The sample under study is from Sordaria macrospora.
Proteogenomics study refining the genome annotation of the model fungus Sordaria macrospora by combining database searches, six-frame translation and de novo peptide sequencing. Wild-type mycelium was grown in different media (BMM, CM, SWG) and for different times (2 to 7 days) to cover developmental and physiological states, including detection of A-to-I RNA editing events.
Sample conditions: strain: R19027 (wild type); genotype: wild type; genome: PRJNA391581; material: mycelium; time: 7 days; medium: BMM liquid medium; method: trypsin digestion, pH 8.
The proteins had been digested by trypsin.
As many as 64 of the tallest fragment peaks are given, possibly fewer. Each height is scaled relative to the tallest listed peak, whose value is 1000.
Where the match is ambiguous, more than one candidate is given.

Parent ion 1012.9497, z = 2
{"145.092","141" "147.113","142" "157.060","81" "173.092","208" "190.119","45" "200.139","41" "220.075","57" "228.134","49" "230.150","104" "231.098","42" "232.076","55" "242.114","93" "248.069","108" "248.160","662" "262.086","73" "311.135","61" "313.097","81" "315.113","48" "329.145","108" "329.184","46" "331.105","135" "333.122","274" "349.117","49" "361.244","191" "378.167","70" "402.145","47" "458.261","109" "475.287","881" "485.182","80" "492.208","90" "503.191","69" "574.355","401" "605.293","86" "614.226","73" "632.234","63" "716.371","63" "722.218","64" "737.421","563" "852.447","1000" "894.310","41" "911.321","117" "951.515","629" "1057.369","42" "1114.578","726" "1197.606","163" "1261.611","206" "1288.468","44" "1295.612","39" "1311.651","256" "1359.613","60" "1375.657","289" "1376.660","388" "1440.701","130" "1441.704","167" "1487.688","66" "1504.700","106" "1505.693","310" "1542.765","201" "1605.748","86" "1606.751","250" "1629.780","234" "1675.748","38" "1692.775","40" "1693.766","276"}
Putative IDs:
1. TAC[+57.0215]STENM[+15.9949]YVDYVNITK | very high, 99%
Modified residues: carbamidomethylation on C3 and oxidation on M8
Molecular formula: C85H133N21O32S2
Theoretical neutral mass: 2023.8867 Da
Error: -0.9 ppm
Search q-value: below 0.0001
Protein match: Pyruvate kinase (SMACR_04927, A0A8S8ZME6)
Protein positions: 132-148
Species: Sordaria macrospora
Peak labels:
m/z 147.113: y1
m/z 248.160: y2
m/z 361.244: y3
m/z 475.287: y4
m/z 574.355: y5
m/z 737.421: y6
m/z 852.447: y7
m/z 951.515: y8
m/z 1114.578: y9
m/z 1261.611: y10
m/z 1375.657: y11
m/z 1504.700: y12
m/z 1605.748: y13
m/z 1692.775: y14
m/z 173.092: b2
m/z 333.122: b3
m/z 911.321: b8
m/z 230.150: y2-H2O
m/z 458.261: y4-NH3
m/z 1197.606: y10-CH4SO
m/z 1311.651: y11-CH4SO
m/z 1440.701: y12-CH4SO
m/z 1675.748: y14-NH3
m/z 315.113: b3-H2O
m/z 402.145: b4-H2O
m/z 503.191: b5-H2O
m/z 632.234: b6-H2O
m/z 1057.369: b9-NH3
m/z 200.139: int NI-CO
m/z 220.075: int C[+57.0215]S-CO
m/z 228.134: int NI
m/z 231.098: int TE
m/z 232.076: int AC[+57.0215]
m/z 248.069: int C[+57.0215]S
m/z 262.086: int NM[+15.9949]
m/z 329.184: int NIT
m/z 331.105: int C[+57.0215]ST-H2O
m/z 349.117: int C[+57.0215]ST
m/z 378.167: int YVD
m/z 492.208: int DYVN
m/z 1376.660: y11 isotope
m/z 1441.704: y12-CH4SO isotope